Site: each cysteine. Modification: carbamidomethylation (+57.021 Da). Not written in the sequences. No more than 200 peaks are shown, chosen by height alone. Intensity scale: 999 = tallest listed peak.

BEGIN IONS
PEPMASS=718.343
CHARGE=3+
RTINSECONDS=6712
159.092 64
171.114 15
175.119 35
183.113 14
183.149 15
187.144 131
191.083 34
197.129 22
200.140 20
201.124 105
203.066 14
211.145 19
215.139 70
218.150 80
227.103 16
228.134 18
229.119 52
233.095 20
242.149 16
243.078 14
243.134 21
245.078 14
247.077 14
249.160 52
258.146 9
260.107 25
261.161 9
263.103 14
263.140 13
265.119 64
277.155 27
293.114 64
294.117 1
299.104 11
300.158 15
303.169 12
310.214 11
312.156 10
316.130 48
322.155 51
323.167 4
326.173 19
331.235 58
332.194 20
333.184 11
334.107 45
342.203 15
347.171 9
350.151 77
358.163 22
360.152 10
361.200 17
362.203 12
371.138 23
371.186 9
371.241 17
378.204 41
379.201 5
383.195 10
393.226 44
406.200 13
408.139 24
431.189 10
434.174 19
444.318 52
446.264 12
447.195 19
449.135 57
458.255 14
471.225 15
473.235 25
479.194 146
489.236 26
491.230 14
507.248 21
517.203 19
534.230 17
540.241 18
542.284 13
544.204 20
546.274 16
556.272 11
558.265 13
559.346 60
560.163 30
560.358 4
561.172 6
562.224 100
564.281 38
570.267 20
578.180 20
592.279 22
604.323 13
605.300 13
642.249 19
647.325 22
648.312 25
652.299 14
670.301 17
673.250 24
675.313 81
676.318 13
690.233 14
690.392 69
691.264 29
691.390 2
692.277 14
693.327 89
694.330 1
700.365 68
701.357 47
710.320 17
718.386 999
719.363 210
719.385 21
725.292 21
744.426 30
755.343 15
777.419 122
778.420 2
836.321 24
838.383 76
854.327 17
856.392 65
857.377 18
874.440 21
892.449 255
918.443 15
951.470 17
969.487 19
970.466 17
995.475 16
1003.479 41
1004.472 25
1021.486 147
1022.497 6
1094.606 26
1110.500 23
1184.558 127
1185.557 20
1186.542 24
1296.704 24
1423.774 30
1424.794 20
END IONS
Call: TLYWEYIYEDSMDLIAK
Confidence in the match: firm
Could also be: nothing close
Modifications: none
Chemical formula: C101H145N19O31S
Calculated mass: 2152.0075 Da
Intensity explained: 48%
Bonds covered: 14 of 16
Measured neutral mass: 2152.007 Da
Peak annotations: {"159.092": "Imm-W", "187.144": "a2", "197.129": "b2-H2O", "200.140": "y2-H2O", "201.124": "y2-NH3", "203.066": "internal-DS", "215.139": "b2", "218.150": "y2", "229.119": "internal-DL", "245.078": "internal-ED", "247.077": "internal-MD", "249.160": "internal-LY-CO", "265.119": "internal-EY-CO", "277.155": "internal-LY", "293.114": "internal-EY", "294.117": "internal-EY iso1", "316.130": "internal-WE", "322.155": "internal-YW-CO", "331.235": "y3", "334.107": "internal-DSM", "342.203": "internal-DLI", "350.151": "internal-YW", "378.204": "b3", "406.200": "internal-EYI", "408.139": "internal-YED", "444.318": "y4", "447.195": "internal-SMDL", "449.135": "internal-DSMD", "479.194": "internal-YWE", "546.274": "b4-H2O", "559.346": "y5", "564.281": "b4", "592.279": "internal-LYWE", "675.313": "b5-H2O", "676.318": "b5-H2O iso1", "690.392": "y6", "691.390": "y6 iso1", "693.327": "b5", "694.330": "b5 iso1", "777.419": "y7", "778.420": "y7 iso1", "838.383": "b6-H2O", "856.392": "b6", "874.440": "y8-H2O", "892.449": "y8", "951.470": "b7-H2O", "969.487": "b7", "1003.479": "y9-H2O", "1021.486": "y9", "1022.497": "y9 iso1", "1184.558": "y10", "1185.557": "y10 iso1"}

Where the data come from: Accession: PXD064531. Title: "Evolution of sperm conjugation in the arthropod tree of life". The sample: organism: Cuerna striata; material: spermatostyles (pooled from several males); extract: SDS-PAGE gel slice, in-gel tryptic digest; fraction: gel slice 4. Protein digestion was performed with trypsin. Measured on Orbitrap Fusion Lumos.